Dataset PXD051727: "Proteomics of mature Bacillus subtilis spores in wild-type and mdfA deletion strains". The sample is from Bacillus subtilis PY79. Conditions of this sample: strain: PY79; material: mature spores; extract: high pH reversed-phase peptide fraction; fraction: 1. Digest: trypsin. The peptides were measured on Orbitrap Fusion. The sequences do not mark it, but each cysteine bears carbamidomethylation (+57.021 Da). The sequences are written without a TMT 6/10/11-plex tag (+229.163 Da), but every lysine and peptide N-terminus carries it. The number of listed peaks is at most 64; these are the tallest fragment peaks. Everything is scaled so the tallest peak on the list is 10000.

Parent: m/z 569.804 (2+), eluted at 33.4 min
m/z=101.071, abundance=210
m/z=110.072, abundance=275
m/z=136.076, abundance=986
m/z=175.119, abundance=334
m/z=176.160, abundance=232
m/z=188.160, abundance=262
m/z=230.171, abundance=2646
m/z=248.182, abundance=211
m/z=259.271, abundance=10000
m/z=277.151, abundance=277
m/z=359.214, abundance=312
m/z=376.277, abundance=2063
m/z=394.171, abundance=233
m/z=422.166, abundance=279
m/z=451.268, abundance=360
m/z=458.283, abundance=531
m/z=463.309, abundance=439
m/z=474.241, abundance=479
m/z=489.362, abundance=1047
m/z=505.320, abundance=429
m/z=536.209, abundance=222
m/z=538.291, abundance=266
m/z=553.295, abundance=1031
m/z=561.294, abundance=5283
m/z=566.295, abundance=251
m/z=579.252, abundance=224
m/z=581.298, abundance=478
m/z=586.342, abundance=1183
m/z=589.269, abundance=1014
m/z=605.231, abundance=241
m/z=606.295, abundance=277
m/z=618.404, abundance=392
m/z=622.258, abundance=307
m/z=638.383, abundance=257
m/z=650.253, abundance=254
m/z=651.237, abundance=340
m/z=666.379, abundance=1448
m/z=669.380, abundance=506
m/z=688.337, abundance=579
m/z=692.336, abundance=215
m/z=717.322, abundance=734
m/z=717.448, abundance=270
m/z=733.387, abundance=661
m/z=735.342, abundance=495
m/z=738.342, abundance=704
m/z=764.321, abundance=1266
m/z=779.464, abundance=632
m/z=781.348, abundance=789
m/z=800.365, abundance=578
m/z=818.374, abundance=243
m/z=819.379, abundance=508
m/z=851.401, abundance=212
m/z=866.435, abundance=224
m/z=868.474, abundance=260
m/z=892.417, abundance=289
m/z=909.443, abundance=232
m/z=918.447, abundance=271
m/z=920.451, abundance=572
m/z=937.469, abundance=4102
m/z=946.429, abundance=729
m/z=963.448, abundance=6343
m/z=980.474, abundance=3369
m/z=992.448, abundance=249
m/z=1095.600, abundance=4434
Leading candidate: EVDDYIR
Confidence in the match: very likely, 90%
Elemental formula: C47[13C]4H80N11[15N]O17
Monoisotopic mass: 1137.5869 Da
Source protein: Ribonuclease Y (rny, O31774)
Stretches of unproven order: none
Fragment annotation:
m/z=101.071, abundance=210, id=none
m/z=110.072, abundance=275, id=none
m/z=136.076, abundance=986, id=imm. Y
m/z=175.119, abundance=334, id=y1
m/z=176.160, abundance=232, id=none
m/z=188.160, abundance=262, id=none
m/z=230.171, abundance=2646, id=whole tag
m/z=248.182, abundance=211, id=none
m/z=259.271, abundance=10000, id=none
m/z=277.151, abundance=277, id=none
m/z=359.214, abundance=312, id=b1
m/z=376.277, abundance=2063, id=none
m/z=394.171, abundance=233, id=none
m/z=422.166, abundance=279, id=none
m/z=451.268, abundance=360, id=y3
m/z=458.283, abundance=531, id=b2
m/z=463.309, abundance=439, id=none
m/z=474.241, abundance=479, id=none
m/z=489.362, abundance=1047, id=none
m/z=505.320, abundance=429, id=none
m/z=536.209, abundance=222, id=none
m/z=538.291, abundance=266, id=none
m/z=553.295, abundance=1031, id=none
m/z=561.294, abundance=5283, id=precursor-NH3++
m/z=566.295, abundance=251, id=y4
m/z=579.252, abundance=224, id=none
m/z=581.298, abundance=478, id=none
m/z=586.342, abundance=1183, id=none
m/z=589.269, abundance=1014, id=none
m/z=605.231, abundance=241, id=none
m/z=606.295, abundance=277, id=none
m/z=618.404, abundance=392, id=none
m/z=622.258, abundance=307, id=none
m/z=638.383, abundance=257, id=none
m/z=650.253, abundance=254, id=none
m/z=651.237, abundance=340, id=none
m/z=666.379, abundance=1448, id=none
m/z=669.380, abundance=506, id=none
m/z=688.337, abundance=579, id=b4
m/z=692.336, abundance=215, id=none
m/z=717.322, abundance=734, id=none
m/z=717.448, abundance=270, id=none
m/z=733.387, abundance=661, id=none
m/z=735.342, abundance=495, id=none
m/z=738.342, abundance=704, id=none
m/z=764.321, abundance=1266, id=none
m/z=779.464, abundance=632, id=none
m/z=781.348, abundance=789, id=none
m/z=800.365, abundance=578, id=none
m/z=818.374, abundance=243, id=none
m/z=819.379, abundance=508, id=none
m/z=851.401, abundance=212, id=b5
m/z=866.435, abundance=224, id=none
m/z=868.474, abundance=260, id=none
m/z=892.417, abundance=289, id=none
m/z=909.443, abundance=232, id=none
m/z=918.447, abundance=271, id=none
m/z=920.451, abundance=572, id=none
m/z=937.469, abundance=4102, id=none
m/z=946.429, abundance=729, id=none
m/z=963.448, abundance=6343, id=none
m/z=980.474, abundance=3369, id=none
m/z=992.448, abundance=249, id=none
m/z=1095.600, abundance=4434, id=none